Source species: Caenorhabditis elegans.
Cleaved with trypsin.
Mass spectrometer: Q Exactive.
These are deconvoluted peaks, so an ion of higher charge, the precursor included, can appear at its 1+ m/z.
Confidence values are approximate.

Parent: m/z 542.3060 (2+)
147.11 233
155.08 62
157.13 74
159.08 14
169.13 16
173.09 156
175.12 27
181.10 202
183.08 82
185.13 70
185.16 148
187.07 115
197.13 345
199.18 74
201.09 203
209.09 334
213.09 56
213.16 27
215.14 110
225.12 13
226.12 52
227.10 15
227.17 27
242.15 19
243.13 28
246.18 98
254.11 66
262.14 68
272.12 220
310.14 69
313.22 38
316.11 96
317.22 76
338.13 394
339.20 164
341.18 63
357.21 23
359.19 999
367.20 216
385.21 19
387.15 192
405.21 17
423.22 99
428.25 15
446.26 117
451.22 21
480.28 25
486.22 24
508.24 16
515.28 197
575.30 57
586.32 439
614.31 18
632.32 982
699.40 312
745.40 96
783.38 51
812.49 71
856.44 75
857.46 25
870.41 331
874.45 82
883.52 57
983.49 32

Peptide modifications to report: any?
No modification to report.

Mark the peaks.
mz,ion
147.11,y_1 +K
262.14,y_2 +D
359.19,y_3 +P
515.28,y_5 +GV
586.32,y_6 +A
699.40,y_7 +L
812.49,y_8 +L
883.52,y_9 +A
201.09,b_2 +EA
272.12,b_3 +A
385.21,b_4 +L
341.18,y_3-H2O
183.08,b_2-H2O
254.11,b_3-H2O
367.20,b_4-H2O
480.28,b_5-H2O
173.09,a_2
357.21,a_4
157.13,int. AL-CO
169.13,int. VP-CO
185.13,int. AL
197.13,int. VP
199.18,int. LL-CO
213.09,int. PD
227.17,int. LL
242.15,int. LAG

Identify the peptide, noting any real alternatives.
EAALLAGVPDK
Confidence in the match: 0.99

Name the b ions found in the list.
b2, b3 and b4.

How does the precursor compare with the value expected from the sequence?
The m/z should be 542.3059 in theory, so the error is +0.3 ppm.

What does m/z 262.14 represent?
m/z 262.14 represents y_2, namely the last 2 residues (DK), charge 1+.